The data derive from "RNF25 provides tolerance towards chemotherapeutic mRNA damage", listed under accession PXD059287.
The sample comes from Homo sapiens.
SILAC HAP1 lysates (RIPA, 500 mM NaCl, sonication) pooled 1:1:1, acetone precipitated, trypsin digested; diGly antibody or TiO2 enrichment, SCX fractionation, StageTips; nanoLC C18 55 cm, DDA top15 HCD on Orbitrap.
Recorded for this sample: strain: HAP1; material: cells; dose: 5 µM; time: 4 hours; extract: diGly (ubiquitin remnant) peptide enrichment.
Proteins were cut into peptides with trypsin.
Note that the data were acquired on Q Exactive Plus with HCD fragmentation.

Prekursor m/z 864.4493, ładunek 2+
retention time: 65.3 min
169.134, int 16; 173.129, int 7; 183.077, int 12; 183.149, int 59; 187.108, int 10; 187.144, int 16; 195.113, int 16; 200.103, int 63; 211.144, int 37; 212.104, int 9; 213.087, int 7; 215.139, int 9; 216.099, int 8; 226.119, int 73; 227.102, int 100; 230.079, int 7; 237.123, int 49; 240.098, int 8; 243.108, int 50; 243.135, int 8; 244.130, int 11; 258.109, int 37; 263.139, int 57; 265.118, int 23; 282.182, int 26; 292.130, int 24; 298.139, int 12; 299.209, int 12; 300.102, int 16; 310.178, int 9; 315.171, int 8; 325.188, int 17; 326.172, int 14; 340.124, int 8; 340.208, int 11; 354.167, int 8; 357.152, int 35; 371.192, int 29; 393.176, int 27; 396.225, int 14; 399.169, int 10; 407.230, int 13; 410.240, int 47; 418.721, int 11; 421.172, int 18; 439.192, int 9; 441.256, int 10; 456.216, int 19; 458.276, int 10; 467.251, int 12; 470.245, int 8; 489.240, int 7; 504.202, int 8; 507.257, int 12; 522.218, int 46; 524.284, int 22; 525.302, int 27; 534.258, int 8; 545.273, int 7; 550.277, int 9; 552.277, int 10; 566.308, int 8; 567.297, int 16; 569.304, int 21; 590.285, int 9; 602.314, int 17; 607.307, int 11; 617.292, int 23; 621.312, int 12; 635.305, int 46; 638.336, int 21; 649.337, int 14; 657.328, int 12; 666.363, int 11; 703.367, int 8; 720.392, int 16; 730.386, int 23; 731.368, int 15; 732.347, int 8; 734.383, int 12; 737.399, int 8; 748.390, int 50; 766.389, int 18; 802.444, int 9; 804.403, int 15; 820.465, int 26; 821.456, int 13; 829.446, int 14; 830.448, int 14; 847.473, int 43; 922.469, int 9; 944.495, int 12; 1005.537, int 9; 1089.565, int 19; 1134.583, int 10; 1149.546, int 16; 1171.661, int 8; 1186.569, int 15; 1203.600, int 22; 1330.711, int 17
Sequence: TYQELLVNQNPIAQP
Reliability: confident
Alternatives: none found
Chemical formula: C77H122N20O25 | Cleavages seen: 10 of 14 | Protein match: H/ACA ribonucleoprotein complex subunit 2 (NHP2, Q9NX24) | Protein positions: 23-37 | Specificity: one end was not made by the enzyme | Stretches of unproven order: T1-Y2, N8-Q9, P11-I12, Q14-P15
Fragment ions: 226.119: y2-H2O+; 227.102: y2-NH3+; 237.123: a2+; 244.130: y2+; 265.118: b2+; 282.182: internal PIA; 298.139: y3-NH3+; 315.171: y3+; 325.188: internal NPI; 357.152: internal NQN; 371.192: internal QEL; 393.176: b3+; 396.225: internal NPIA; 410.240: y4-H2O+; 421.172: internal YQE; 504.202: b4-H2O+; 522.218: b4+; 525.302: y5+; 534.258: internal YQEL; 607.307: a5+; 617.292: b5-H2O+; 635.305: b5+; 720.392: a6+; 730.386: b6-H2O+; 731.368: b6-NH3+; 748.390: b6+; 829.446: b7-H2O+; 830.448: b7-H2O+ 13C; 847.473: b7+; 1089.565: b9+; 1186.569: b10-NH3+; 1203.600: b10+